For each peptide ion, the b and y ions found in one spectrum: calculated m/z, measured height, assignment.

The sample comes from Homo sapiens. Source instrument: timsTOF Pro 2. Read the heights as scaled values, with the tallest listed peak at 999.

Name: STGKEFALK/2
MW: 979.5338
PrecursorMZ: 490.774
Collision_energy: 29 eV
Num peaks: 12
260.197 243 y2
331.234 182 y3
374.203 219 b4
478.302 148 y4
503.246 308 b5
607.345 540 y5
650.314 250 b6
721.352 467 b7
735.440 137 y6
792.461 999 y7
834.436 76 b8
893.509 127 y8

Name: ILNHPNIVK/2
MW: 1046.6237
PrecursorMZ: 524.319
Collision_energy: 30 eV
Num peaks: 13
227.175 137 b2
246.181 89 y2
341.218 63 b3
473.308 200 y4
478.277 197 b4
570.361 999 y5
575.330 126 b5
689.373 247 b6
707.420 465 y6
802.457 486 b7
821.463 918 y7
901.525 342 b8
934.547 145 y8

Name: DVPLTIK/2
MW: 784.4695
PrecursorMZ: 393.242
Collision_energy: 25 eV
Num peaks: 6
260.197 158 y2
312.155 142 b3
361.245 228 y3
474.329 178 y4
571.381 999 y5
670.450 49 y6

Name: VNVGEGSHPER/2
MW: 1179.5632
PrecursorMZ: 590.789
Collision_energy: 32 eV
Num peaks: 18
214.119 129 b2
304.162 44 y2
313.187 146 b3
370.208 118 b4
401.214 354 y3
499.251 106 b5
538.273 143 y4
556.273 43 b6
625.305 104 y5
643.305 137 b7
682.327 456 y6
780.363 234 b8
811.369 210 y7
868.391 999 y8
877.416 38 b9
967.459 407 y9
1006.459 87 b10
1081.502 130 y10

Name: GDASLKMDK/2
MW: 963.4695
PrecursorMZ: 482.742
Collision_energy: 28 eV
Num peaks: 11
262.140 239 y2
331.125 356 b4
393.180 248 y3
444.209 300 b5
521.275 487 y4
634.359 321 y5
703.344 226 b7
721.391 999 y6
792.428 417 y7
818.371 104 b8
907.455 96 y8

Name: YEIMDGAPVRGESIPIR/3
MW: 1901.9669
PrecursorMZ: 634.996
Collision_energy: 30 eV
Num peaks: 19
293.113 397 b2
385.256 118 y3
406.197 531 b3
464.272 212 y8(2+)
537.238 153 b4
562.333 254 y10(2+)
585.372 55 y5
595.287 185 b11(2+)
597.851 208 y11(2+)
626.362 520 y12(2+)
652.265 134 b5
683.875 846 y13(2+)
709.286 122 b6
749.396 726 y14(2+)
771.436 118 y7
780.323 67 b7
805.938 999 y15(2+)
808.393 88 b15(2+)
870.459 405 y16(2+)

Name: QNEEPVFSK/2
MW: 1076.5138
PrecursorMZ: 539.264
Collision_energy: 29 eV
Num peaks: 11
234.145 200 y2
243.109 325 b2
381.213 409 y3
480.282 664 y4
577.334 999 y5
598.247 125 b5
697.315 116 b6
706.377 181 y6
835.420 321 y7
931.416 200 b8
949.463 395 y8

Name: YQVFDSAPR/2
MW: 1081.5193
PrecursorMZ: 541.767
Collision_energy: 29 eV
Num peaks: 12
272.172 167 y2
292.129 328 b2
343.209 144 y3
391.198 221 b3
430.241 246 y4
538.266 159 b4
545.268 291 y5
653.293 139 b5
692.336 999 y6
791.405 835 y7
811.362 156 b7
919.463 167 y8